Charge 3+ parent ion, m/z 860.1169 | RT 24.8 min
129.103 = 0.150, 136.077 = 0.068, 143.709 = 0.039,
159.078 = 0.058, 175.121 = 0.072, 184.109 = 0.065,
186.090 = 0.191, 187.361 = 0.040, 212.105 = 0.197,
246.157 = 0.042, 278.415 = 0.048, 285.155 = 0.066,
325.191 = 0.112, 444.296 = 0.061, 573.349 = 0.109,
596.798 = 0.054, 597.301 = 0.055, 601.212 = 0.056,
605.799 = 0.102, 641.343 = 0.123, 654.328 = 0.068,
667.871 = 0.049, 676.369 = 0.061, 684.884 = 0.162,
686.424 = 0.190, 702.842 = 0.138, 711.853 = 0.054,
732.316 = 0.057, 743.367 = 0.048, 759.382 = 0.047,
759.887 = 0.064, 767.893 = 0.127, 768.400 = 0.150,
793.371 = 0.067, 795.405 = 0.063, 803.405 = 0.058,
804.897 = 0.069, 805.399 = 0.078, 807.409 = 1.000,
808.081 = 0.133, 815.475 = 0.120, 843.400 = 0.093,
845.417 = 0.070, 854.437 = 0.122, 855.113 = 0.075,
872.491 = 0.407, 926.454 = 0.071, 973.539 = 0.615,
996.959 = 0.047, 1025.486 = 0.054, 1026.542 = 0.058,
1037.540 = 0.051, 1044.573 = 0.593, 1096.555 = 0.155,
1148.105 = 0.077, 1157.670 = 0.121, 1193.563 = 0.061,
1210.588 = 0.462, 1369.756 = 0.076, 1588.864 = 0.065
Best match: GQVEARPAGTENPNLATGEIEVVAR, firm
Molecular formula: C108H180N34O39
Monoisotopic mass: 2577.3147 Da
Cleavages seen: 16 of 24
Neutral mass: 2577.329 Da
Order taken from the database: G1-Q2, E4-R6, P7-E11
Assignments: y1 +R (175.121); y2 +A (246.157); y4 +VV (444.296); y5 +E (573.349); y6 +I (686.424); y7 +E (815.475); y8 +G (872.491); y9 +T (973.539); y10 +A (1044.573); y11 +L (1157.670); y13^2 +PN (684.884); b2 +GQ (186.090); b3 +V (285.155); b6 +EAR (641.343); b11 (1096.555); b12 +N (1210.588); b12^2 (605.799); b13^2 +P (654.328); b15^2 +NL (767.893); b16^2 +A (803.405); y13-NH3^2 (676.369); b12-NH3 (1193.563); b12-H2O^2 (596.798); b14-NH3^2 (702.842); b15-NH3^2 (759.382); b17-NH3^2 (845.417); p-NH3^3 (854.437); GT internal (159.078); NP-CO internal (184.109); NP internal (212.105); PNL internal (325.191); b12-H2O^2 iso1 (597.301); b15-NH3^2 iso1 (759.887); b15^2 iso1 (768.400)

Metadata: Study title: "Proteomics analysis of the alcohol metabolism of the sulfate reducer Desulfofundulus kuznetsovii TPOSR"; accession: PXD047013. This one is from Desulfofundulus sp. TPOSR. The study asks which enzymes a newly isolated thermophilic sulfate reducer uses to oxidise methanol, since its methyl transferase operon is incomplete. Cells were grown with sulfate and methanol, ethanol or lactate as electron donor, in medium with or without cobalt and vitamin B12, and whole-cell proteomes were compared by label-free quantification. Proteins were digested with trypsin. MS2 spectra: HCD, acquired on Orbitrap Exploris 480.